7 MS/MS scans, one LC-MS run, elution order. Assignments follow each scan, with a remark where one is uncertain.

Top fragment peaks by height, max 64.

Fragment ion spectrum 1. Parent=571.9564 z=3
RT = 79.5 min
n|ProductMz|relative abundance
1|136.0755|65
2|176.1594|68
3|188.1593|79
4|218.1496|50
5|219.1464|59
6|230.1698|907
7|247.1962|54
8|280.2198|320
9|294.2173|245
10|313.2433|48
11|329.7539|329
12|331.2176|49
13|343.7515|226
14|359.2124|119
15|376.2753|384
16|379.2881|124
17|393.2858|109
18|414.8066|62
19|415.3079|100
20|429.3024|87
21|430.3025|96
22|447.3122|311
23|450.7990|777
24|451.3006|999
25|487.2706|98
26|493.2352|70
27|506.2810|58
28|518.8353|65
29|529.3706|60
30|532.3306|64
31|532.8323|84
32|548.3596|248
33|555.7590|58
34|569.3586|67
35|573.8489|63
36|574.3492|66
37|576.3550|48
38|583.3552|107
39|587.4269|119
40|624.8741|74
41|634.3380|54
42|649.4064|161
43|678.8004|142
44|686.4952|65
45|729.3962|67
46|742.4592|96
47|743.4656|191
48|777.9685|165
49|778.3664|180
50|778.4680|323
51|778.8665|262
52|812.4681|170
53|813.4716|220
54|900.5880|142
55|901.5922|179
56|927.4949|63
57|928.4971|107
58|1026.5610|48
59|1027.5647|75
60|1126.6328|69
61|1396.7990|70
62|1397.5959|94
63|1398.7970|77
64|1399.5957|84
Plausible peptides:
1. [+229.1629]-EQLEEEEEAK[+229.1629] and a sodium ion in place of a proton (+21.982 Da), position not fixed by the fragments	40%
2. another sequence or form	60%
Identified fragments: 230.1698 -> intact tag | 331.2176 -> a1 | 359.2124 -> b1 | 376.2753 -> y1 | 429.3024 -> y2-H2O | 447.3122 -> y2 | 487.2706 -> b2 | 493.2352 -> y6++ | 576.3550 -> y3 | 729.3962 -> b4

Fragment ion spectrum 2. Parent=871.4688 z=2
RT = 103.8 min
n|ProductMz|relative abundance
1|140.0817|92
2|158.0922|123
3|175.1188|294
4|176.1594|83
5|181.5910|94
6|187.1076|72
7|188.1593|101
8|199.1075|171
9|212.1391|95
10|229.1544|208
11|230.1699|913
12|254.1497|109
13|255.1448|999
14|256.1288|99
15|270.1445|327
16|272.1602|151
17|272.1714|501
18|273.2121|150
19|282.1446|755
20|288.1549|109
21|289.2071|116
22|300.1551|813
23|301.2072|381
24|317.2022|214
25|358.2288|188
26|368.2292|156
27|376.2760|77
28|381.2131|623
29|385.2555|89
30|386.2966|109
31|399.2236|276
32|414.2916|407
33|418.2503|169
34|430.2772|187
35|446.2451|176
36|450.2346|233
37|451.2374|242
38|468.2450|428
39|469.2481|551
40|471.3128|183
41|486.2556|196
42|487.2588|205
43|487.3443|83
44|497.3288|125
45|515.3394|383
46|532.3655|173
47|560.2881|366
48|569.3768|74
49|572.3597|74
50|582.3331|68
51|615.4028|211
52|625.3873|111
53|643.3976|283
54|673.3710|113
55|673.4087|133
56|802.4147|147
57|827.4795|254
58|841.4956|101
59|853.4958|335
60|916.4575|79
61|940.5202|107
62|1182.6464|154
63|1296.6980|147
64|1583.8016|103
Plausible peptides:
1. [+229.1629]-SQDIENQEALRPL	90%
Elemental formula: C71[13C]4H125N20[15N]O26
Theoretical neutral mass: 1740.9209 Da
Bonds covered: 8 of 12
Identified fragments: 229.1544 -> y2 | 230.1699 -> intact tag | 289.2071 -> a1 | 317.2022 -> b1 | 368.2292 -> y3-NH3 | 385.2555 -> y3 | 560.2881 -> b3 | 569.3768 -> y5 | 673.3710 -> b4 | 802.4147 -> b5 | 916.4575 -> b6 | 940.5202 -> y8 | 1182.6464 -> y10

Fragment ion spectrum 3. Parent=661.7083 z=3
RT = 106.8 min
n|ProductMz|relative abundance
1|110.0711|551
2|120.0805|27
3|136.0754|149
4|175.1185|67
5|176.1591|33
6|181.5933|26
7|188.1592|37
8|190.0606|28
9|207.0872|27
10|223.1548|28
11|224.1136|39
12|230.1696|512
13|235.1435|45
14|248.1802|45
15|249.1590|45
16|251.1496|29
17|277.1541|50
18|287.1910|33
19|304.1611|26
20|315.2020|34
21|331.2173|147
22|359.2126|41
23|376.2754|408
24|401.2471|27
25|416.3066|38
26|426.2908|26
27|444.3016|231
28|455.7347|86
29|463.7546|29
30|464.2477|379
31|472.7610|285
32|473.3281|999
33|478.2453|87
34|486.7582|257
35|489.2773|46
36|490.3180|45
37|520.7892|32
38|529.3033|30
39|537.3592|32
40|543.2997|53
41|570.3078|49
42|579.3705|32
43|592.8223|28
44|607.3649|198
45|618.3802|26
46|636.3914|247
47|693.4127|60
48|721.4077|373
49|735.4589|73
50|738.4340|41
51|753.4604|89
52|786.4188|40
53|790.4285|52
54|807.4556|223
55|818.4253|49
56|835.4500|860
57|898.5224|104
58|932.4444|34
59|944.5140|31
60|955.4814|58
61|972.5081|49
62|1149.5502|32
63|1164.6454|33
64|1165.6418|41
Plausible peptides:
1. [+229.1629]-TIYNNHLYVYPK[+229.1629]	99%
Elemental formula: C89[13C]8H145N19[15N]2O23
Theoretical neutral mass: 1982.1031 Da
Bonds covered: 11 of 11
Identified fragments: 110.0711 -> imm H | 136.0754 -> imm Y | 223.1548 -> HL-CO internal | 230.1696 -> intact tag | 249.1590 -> IY-CO internal | 251.1496 -> HL internal | 277.1541 -> IY internal | 331.2173 -> b1 | 376.2754 -> y1 | 416.3066 -> a2 | 426.2908 -> b2-H2O | 444.3016 -> b2 | 473.3281 -> y2 | 478.2453 -> b6-NH3++ | 486.7582 -> b6++ | 543.2997 -> b7++ | 579.3705 -> a3 | 607.3649 -> b3 | 618.3802 -> y3-H2O | 636.3914 -> y3 | 693.4127 -> a4 | 721.4077 -> b4 | 735.4589 -> y4 | 807.4556 -> a5 | 818.4253 -> b5-NH3 | 835.4500 -> b5 | 898.5224 -> y5 | 944.5140 -> a6 | 955.4814 -> b6-NH3 | 972.5081 -> b6

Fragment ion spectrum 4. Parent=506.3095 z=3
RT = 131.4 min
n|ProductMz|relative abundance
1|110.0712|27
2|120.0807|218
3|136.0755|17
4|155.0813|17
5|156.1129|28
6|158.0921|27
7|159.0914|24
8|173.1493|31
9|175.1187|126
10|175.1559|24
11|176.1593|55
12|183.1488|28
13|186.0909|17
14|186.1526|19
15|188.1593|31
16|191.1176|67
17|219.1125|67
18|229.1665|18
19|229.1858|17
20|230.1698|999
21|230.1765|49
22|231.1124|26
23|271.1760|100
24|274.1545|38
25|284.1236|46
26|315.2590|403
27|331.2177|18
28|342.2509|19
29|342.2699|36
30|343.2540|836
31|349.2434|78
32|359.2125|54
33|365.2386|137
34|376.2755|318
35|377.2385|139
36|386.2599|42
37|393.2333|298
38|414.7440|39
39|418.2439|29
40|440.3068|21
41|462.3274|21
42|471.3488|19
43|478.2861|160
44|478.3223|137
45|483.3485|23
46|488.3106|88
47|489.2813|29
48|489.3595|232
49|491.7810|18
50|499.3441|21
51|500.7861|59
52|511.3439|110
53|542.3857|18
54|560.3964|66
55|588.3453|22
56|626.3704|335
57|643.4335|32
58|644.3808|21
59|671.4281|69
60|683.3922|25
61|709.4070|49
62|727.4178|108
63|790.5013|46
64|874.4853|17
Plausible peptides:
1. [+229.1629]-IPADTFT[-18.0106]ALK[+229.1629]	90%
Elemental formula: C66[13C]8H119N13[15N]2O18
Theoretical neutral mass: 1515.9067 Da
Bonds covered: 9 of 9
Identified fragments: 120.0807 -> imm F | 155.0813 -> T[-18.0106]A internal | 230.1698 -> intact tag | 231.1124 -> FT[-18.0106] internal | 284.1236 -> PAD internal | 315.2590 -> a1 | 343.2540 -> b1 | 376.2755 -> y1 | 440.3068 -> b2 | 471.3488 -> y2-H2O | 483.3485 -> a3 | 489.3595 -> y2 | 511.3439 -> b3 | 542.3857 -> y3-H2O | 560.3964 -> y3 | 626.3704 -> b4 | 643.4335 -> y4 | 709.4070 -> b5-H2O | 727.4178 -> b5 | 790.5013 -> y5 | 874.4853 -> b6

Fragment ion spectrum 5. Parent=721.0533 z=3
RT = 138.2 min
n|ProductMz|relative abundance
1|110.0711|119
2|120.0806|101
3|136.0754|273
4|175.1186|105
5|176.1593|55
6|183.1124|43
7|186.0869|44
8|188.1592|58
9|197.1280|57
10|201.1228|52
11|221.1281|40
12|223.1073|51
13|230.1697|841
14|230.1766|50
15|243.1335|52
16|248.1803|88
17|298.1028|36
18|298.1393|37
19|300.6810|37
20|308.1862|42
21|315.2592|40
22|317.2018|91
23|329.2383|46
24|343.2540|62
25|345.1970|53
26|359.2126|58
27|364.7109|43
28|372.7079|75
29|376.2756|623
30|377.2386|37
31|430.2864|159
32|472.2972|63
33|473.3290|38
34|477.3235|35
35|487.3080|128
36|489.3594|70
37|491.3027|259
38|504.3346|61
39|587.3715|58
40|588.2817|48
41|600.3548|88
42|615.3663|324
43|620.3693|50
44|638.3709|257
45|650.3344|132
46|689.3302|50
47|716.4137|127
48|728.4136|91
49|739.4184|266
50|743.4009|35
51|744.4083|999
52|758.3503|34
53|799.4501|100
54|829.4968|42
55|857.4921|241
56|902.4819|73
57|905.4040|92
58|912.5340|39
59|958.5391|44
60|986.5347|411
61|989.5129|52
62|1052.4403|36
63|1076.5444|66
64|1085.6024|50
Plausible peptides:
1. [+229.1629]-SIGQEIEVSSYTFDK[+229.1629]	99%
Elemental formula: C91[13C]8H155N19[15N]2O32
Theoretical neutral mass: 2160.1356 Da
Bonds covered: 14 of 14
Protein: Vesicle-fusing ATPase (NSF, A0A8D0MBL6)
Identified fragments: 120.0806 -> imm F | 136.0754 -> imm Y | 186.0869 -> GQ internal | 230.1697 -> intact tag | 243.1335 -> EI internal | 317.2018 -> b1 | 376.2756 -> y1 | 430.2864 -> b2 | 487.3080 -> b3 | 491.3027 -> y2 | 587.3715 -> a4 | 615.3663 -> b4 | 638.3709 -> y3 | 716.4137 -> a5 | 739.4184 -> y4 | 744.4083 -> b5 | 829.4968 -> a6 | 857.4921 -> b6 | 902.4819 -> y5 | 958.5391 -> a7 | 986.5347 -> b7 | 989.5129 -> y6 | 1076.5444 -> y7 | 1085.6024 -> b8

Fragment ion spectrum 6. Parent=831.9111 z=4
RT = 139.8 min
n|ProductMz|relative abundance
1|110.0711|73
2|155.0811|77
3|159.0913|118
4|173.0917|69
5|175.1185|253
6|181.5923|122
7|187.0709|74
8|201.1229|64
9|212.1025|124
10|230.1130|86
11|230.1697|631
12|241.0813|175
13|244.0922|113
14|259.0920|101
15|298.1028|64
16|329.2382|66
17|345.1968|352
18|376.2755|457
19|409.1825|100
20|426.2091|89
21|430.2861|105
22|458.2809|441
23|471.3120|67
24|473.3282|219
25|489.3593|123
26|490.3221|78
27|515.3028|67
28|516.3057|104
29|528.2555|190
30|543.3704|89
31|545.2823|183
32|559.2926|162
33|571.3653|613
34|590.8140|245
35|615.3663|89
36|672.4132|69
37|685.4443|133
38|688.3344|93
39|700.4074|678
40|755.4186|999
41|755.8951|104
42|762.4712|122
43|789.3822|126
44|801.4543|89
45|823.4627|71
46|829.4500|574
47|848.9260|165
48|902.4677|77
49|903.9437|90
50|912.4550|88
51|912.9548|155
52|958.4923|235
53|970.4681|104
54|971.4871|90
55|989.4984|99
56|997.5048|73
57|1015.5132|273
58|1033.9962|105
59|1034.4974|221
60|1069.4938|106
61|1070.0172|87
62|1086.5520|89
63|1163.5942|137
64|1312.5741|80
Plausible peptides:
1. [+229.1629]-DLLEEEGATAGADQGESLEPGRDPLPSWR	99%
Elemental formula: C139[13C]4H223N38[15N]O52
Theoretical neutral mass: 3323.6109 Da
Bonds covered: 14 of 28
Identified fragments: 155.0811 -> PG internal | 159.0913 -> imm W | 173.0917 -> AT internal | 175.1185 -> y1 | 187.0709 -> EG internal | 201.1229 -> SL internal | 212.1025 -> GAT-H2O internal | 230.1130 -> GAT internal | 230.1697 -> intact tag | 241.0813 -> EE-H2O internal | 244.0922 -> DQ internal | 259.0920 -> EE internal | 345.1968 -> b1 | 426.2091 -> PGRD internal | 430.2861 -> a2 | 458.2809 -> b2 | 528.2555 -> y4-NH3 | 543.3704 -> a3 | 545.2823 -> y4 | 571.3653 -> b3 | 590.8140 -> y10++ | 672.4132 -> a4 | 700.4074 -> b4 | 755.4186 -> y6 | 801.4543 -> a5 | 829.4500 -> b5 | 903.9437 -> y16-NH3++ | 912.4550 -> y16++ | 912.9548 -> y16++ isotope | 958.4923 -> b6 | 997.5048 -> b7-H2O | 1015.5132 -> b7 | 1033.9962 -> y19++ | 1034.4974 -> y19++ isotope | 1086.5520 -> b8 | 1163.5942 -> y10-NH3

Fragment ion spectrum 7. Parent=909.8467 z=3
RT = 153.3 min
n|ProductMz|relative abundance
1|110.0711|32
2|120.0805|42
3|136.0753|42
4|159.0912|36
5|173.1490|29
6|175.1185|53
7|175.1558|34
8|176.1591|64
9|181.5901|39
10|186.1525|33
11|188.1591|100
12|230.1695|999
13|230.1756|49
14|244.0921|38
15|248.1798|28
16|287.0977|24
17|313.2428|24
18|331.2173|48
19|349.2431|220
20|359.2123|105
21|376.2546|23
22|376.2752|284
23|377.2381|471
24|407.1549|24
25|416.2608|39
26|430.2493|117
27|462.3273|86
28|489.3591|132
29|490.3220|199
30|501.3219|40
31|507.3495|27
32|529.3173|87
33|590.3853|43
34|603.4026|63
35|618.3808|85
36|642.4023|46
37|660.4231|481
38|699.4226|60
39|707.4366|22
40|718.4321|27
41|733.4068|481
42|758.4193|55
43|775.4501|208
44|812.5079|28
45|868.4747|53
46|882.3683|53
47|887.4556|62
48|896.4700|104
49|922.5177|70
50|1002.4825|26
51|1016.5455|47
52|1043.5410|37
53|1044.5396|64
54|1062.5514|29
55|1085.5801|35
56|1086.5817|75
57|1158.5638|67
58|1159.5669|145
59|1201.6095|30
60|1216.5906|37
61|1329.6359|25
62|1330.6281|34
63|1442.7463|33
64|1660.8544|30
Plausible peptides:
1. [+229.1629]-EAVLGLWGK[+229.1629]VNVDEVGGEALGR as its M+1 isotope	85%
2. another sequence or form	15%
Elemental formula: C116[13C]8H202N30[15N]2O36
Theoretical neutral mass: 2725.5169 Da
Bonds covered: 11 of 21
Identified fragments: 159.0912 -> imm W | 175.1185 -> y1 | 230.1695 -> intact tag | 331.2173 -> a1 | 359.2123 -> b1 | 416.2608 -> y4 | 430.2493 -> b2 | 501.3219 -> a3 | 529.3173 -> b3 | 642.4023 -> b4 | 699.4226 -> b5 | 733.4068 -> y19+++ | 758.4193 -> y8 | 812.5079 -> b6 | 887.4556 -> y9 | 1002.4825 -> y10

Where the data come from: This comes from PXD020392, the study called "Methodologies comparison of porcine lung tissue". Sample from Sus scrofa domesticus. The sample: material: lung tissue; tmt mix: control and hydrogen sulfide inhalation lung samples; fraction: fraction 4. Digested with trypsin. Note that the data were acquired on Orbitrap Fusion Lumos with HCD fragmentation.